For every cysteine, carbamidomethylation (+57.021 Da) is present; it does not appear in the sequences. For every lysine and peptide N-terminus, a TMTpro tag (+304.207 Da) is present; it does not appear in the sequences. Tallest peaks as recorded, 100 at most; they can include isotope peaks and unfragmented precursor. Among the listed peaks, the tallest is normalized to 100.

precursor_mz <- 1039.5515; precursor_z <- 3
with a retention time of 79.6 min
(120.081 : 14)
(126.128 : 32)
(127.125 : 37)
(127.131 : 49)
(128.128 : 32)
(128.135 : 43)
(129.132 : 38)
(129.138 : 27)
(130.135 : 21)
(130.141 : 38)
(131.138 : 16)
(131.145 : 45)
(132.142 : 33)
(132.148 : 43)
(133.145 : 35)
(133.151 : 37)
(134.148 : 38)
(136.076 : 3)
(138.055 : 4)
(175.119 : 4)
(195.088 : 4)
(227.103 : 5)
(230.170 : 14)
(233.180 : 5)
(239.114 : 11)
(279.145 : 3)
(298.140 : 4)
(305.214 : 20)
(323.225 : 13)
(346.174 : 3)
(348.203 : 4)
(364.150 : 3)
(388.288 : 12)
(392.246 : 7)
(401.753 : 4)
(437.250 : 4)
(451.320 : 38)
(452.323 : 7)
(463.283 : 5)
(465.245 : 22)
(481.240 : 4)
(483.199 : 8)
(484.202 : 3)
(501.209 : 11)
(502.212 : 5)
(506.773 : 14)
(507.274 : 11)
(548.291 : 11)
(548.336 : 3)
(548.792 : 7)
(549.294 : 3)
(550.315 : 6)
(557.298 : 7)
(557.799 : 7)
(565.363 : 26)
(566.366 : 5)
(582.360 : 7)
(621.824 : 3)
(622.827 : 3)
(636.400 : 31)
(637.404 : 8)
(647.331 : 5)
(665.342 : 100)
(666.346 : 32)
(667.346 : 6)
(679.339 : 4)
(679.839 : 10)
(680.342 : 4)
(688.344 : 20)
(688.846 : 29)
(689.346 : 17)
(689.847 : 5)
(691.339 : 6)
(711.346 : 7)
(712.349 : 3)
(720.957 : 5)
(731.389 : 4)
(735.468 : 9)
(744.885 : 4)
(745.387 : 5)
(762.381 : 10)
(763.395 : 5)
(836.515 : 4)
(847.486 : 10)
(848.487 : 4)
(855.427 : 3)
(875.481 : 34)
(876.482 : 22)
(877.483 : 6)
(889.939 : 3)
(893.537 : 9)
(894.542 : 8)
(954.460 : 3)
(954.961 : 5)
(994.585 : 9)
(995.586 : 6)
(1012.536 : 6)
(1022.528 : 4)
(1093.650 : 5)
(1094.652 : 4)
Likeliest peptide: SASDPIHTFDLYGSEVVTGTVANK
Certainty: 99%
Modifications: only the fixed ones
Chemical formula: C126[13C]14H220N30[15N]4O45
Explained intensity: 87%
Bond coverage: 17 of 23
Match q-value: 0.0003
Protein match: WD repeat-containing protein 81 (Wdr81, D4A929)
Taxon: Rattus norvegicus
What each peak is: b4 (665.342), reporter ion (127.131), reporter ion (131.145), reporter ion (128.135), reporter ion (132.148), reporter ion (130.141), y1 (451.320), reporter ion (129.132), reporter ion (134.148), reporter ion (133.151), reporter ion (127.125), reporter ion (133.145), b6 (875.481), reporter ion (132.142), b4 isotope (666.346), reporter ion (126.128), reporter ion (128.128), y3 (636.400), b10^2 isotope (688.846), reporter ion (129.138), y2 (565.363), b6 isotope (876.482), reporter ion (130.135), tag ion (305.214), b10^2 (688.344), b10^2 2nd isotope (689.346), reporter ion (131.138), immonium F (120.081), b7^2 (506.773), b8-H2O^2 (548.291), b7^2 isotope (507.274), internal-HTFD (501.209), internal-HT (239.114), a6 (847.486), y7 (994.585), y6 (893.537), y4 (735.468), y6 isotope (894.542), y3 isotope (637.404), y1 isotope (452.323), internal-PIHTFD (711.346), b8^2 isotope (557.799), b8^2 (557.298), b1 (392.246), b8-H2O^2 isotope (548.792), b6 2nd isotope (877.483), b7 (1012.536), b3 (550.315), y7 isotope (995.586), b4 2nd isotope (667.346), y8 (1093.650), b2 (463.283), b11^2 isotope (745.387), b4-H2O (647.331), y2 isotope (566.366), internal-HTFD isotope (502.212), b10^2 3rd isotope (689.847), internal-PIH (348.203), a6 isotope (848.487), y5 (836.515), y8 isotope (1094.652), b11^2 (744.885), b10-H2O^2 (679.339), b8-H2O^2 2nd isotope (549.294), immonium Y (136.076), internal-TFD (364.150), b9-H2O^2 (621.824), internal-PIHTFD isotope (712.349), y2-NH3 (548.336)

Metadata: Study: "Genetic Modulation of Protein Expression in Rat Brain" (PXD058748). Organism(s): Rattus norvegicus. Recorded for this sample: material: whole brain. Proteolytic enzyme: trypsin. Instrument = Orbitrap Fusion; fragmentation = HCD.